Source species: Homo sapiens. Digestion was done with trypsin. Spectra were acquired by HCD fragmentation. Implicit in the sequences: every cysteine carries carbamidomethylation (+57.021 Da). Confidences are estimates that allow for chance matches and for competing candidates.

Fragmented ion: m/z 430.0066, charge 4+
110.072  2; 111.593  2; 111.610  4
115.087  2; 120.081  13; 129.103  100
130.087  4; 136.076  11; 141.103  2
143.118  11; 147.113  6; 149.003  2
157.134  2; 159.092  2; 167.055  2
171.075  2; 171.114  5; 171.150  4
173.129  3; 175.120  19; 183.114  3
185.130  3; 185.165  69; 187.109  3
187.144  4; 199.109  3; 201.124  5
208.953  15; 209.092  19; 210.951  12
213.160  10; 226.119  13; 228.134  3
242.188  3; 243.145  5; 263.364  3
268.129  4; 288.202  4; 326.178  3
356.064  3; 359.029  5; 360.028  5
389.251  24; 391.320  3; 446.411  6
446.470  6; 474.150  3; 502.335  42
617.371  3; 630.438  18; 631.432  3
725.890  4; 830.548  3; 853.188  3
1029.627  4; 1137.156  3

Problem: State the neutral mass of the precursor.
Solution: 1715.997 Da [(m/z − 1.00728) × 4].

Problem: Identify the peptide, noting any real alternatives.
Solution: VINKM[Oxidation]SPTSLKITLR (secure, 99%)

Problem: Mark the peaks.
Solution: 175.120 y1 | 288.202 y2 | 389.251 y3 | 502.335 y4 | 630.438 y5 | 830.548 y7 | 213.160 b2 | 185.165 a2